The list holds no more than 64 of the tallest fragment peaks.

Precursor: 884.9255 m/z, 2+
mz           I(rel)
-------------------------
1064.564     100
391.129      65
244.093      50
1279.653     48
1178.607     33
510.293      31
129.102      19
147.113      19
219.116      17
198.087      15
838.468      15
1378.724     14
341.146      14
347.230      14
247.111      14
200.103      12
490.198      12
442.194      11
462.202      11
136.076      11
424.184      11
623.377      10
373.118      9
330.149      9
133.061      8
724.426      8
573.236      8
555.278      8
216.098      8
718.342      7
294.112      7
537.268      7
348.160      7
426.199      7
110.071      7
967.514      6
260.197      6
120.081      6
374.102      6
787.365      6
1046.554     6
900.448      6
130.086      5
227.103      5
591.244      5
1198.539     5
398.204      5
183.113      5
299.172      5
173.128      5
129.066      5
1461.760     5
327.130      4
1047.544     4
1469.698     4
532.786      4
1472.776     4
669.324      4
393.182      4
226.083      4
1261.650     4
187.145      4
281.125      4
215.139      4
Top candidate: N(deam)QM(ox)VTNPENTIYSIK
Confidence: 0.85
Other contenders: NQ(deam)M(ox)VTNPENTIYSIK, probability 0.10
Modifications: deamidation on N1 and oxidation on M3
Elemental formula: C75H121N19O28S
Monoisotopic mass: 1767.8349 Da
Precursor error: +0.9 ppm
Share of listed intensity explained: 83%
Cleavages seen: 13 of 14
Neutral mass: 1767.836 Da
Order taken from the database: N1-Q2
Assigned peaks under the best match: 129.102 y1-H2O; 130.086 y1-NH3; 136.076 Imm-Y; 147.113 y1; 187.145 int. TI-CO; 215.139 int. TI; 216.098 a2; 219.116 int. M(ox)V-CO; 226.083 b2-H2O; 227.103 int. PE; 244.093 b2; 247.111 int. M(ox)V; 260.197 y2; 327.130 b3-CH4SO; 330.149 int. M(ox)VT-H2O; 341.146 int. NPE; 347.230 y3; 348.160 int. M(ox)VT; 373.118 b3-H2O; 374.102 b3-NH3; 391.129 b3; 426.199 b4-CH4SO; 442.194 int. TNPE; 462.202 a4; 490.198 b4; 510.293 y4; 532.786 y9^2+; 555.278 int. PENTI; 573.236 b5-H2O; 591.244 b5; 623.377 y5; 718.342 int. PENTIY; 724.426 y6; 838.468 y7; 967.514 y8; 1046.554 y9-H2O; 1047.544 y9-NH3; 1064.564 y9; 1178.607 y10; 1261.650 y11-H2O; 1279.653 y11; 1378.724 y12; 1461.760 y13-CH4SO

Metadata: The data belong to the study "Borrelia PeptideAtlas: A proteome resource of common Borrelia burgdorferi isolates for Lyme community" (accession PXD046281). The sample derives from Borreliella burgdorferi. The sample: run type: fraction series; strain: B31-5A4; extract: total proteome, high pH reversed-phase fractionation; fraction: fraction 14.